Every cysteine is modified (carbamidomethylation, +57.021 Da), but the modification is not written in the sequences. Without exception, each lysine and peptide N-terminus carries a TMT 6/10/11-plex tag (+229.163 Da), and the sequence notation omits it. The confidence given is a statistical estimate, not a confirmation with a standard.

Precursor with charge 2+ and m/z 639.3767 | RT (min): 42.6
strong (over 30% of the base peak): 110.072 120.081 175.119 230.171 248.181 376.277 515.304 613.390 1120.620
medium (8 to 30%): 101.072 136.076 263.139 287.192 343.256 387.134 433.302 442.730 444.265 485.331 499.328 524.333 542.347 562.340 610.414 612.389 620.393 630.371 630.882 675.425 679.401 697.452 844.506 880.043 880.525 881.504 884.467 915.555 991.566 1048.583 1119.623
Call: GPILSFASTR
Posterior probability: 99%
Runners-up: nothing close
Molecular formula: C55[13C]4H97N14[15N]O16
Calculated mass: 1276.7342 Da
Mass error: +3.6 ppm
Cleavages seen: 6 of 9
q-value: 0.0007
Protein's organism: Rattus norvegicus
Residues the ladder does not order: P2-L4, S8-T9
Fragment ions: [(120.08, "imm. F"), (175.12, "y1"), (230.17, "tag ion"), (287.19, "b1"), (610.41, "b4"), (630.37, "precursor-H2O^2"), (697.45, "b5"), (844.51, "b6"), (915.56, "b7"), (991.57, "y9")]

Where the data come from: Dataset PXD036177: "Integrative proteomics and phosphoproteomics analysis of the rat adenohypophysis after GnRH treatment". Material from Rattus norvegicus was analysed. Experimental condition: material: adenohypophysis; multiplexed conditions: negative control and GnRH (gonadorelin) treated. The peptides result from digestion with trypsin. The peptide ions were fragmented by HCD; the mass spectrometer was Q Exactive HF.